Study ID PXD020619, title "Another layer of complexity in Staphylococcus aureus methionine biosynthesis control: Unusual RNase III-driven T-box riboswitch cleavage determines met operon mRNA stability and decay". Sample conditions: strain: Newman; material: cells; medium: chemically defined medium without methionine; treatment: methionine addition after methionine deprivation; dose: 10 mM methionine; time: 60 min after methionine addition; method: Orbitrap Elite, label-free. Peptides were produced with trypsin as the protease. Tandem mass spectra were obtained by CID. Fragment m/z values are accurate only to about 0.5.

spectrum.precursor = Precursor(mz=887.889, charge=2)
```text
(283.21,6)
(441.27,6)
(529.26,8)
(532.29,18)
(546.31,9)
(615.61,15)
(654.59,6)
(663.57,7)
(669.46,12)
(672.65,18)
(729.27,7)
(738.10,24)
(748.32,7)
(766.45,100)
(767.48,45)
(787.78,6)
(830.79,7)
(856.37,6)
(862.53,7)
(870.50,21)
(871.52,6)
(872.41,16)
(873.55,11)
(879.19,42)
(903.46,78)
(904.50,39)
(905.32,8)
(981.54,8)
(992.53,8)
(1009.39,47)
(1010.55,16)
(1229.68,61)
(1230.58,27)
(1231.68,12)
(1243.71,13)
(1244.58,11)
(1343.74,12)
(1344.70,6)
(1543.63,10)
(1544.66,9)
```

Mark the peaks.
532.29  y6
669.46  y7
766.45  y8
903.46  y9
1229.68  y12
615.61  y12²⁺
1343.74  y13
672.65  y13²⁺
738.10  y14²⁺
787.78  y15²⁺
830.79  y16²⁺
546.31  b5
872.41  b8
1009.39  b9
1243.71  b11
1543.63  b15
748.32  y8-H2O
663.57  y13-H2O²⁺
283.21  b3-H2O
529.26  b5-NH3
992.53  b9-NH3
981.54  a9
879.19  p-H2O²⁺
767.48  y8 13C
873.55  b8 13C
904.50  y9 13C
1010.55  b9 13C
1230.58  y12 13C
1244.58  b11 13C
1344.70  y13 13C
1544.66  b15 13C

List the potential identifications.
[Carbamidomethyl]-GSVMNPNDHPHGGGEGR
Reliability: probable

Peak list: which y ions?
y6, y7, y8, y9, y12, y13, y14, y15 and y16.

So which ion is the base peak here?
m/z 766.45 is due to y8, that is, the last 8 residues (PHGGGEGR), charge 1+.

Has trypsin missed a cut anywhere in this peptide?
Missed sites: 0.

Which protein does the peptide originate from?
Large ribosomal subunit protein uL2 (rplB, A6QJ89), residues 222 to 238.